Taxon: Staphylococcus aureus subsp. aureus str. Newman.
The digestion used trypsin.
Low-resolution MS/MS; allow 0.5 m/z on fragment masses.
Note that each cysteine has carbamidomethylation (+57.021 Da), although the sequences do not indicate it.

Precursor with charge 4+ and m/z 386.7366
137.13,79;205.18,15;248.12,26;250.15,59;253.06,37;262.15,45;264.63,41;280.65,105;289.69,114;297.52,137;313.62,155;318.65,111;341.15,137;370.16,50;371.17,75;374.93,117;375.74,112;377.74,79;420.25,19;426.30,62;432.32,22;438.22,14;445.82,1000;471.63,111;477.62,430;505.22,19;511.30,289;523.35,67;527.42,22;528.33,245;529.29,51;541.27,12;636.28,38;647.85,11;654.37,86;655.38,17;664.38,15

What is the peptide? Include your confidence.
1. IK(+8.01)DGTMILK(+8.01)PVFR(+10.01)	confident

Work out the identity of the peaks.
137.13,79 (?);205.18,15 (?);248.12,26 (?);250.15,59 (b2);253.06,37 (?);262.15,45 (b5 2+);264.63,41 (y4 2+);280.65,105 (?);289.69,114 (?);297.52,137 (?);313.62,155 (?);318.65,111 (b6-H2O 2+);341.15,137 (?);370.16,50 (?);371.17,75 (?);374.93,117 (?);375.74,112 (?);377.74,79 (?);420.25,19 (?);426.30,62 (?);432.32,22 (?);438.22,14 (?);445.82,1000 (y7 2+);471.63,111 (?);477.62,430 (y12 3+);505.22,19 (?);511.30,289 (y8 2+ or y4-NH3);523.35,67 (b5);527.42,22 (?);528.33,245 (y4);529.29,51 (y4 13C);541.27,12 (?);636.28,38 (b6-H2O);647.85,11 (?);654.37,86 (b6);655.38,17 (b6 13C);664.38,15 (?)